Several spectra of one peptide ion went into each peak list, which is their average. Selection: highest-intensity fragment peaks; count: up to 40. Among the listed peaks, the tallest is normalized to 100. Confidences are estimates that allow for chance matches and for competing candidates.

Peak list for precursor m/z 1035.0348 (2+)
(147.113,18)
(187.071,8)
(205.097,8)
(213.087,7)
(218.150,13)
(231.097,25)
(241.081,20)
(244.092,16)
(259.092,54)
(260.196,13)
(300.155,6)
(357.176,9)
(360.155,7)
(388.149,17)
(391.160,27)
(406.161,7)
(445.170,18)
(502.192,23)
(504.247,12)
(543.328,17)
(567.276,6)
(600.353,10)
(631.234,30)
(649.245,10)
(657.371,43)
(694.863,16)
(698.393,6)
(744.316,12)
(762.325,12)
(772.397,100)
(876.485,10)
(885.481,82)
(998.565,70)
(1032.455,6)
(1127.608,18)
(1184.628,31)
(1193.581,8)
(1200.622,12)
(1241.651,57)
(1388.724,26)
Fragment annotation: 147.113 (y1 +K) | 218.150 (y2 +A) | 567.276 (y5 +SFN(+0.98)) | 876.485 (y8 +PVI) | 1193.581 (b10)
Peptide call: KMFSNTEELLPVISFN(+0.98)AK
Estimated confidence: 60%

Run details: Sample species: Escherichia coli. Precursor fragmentation: HCD.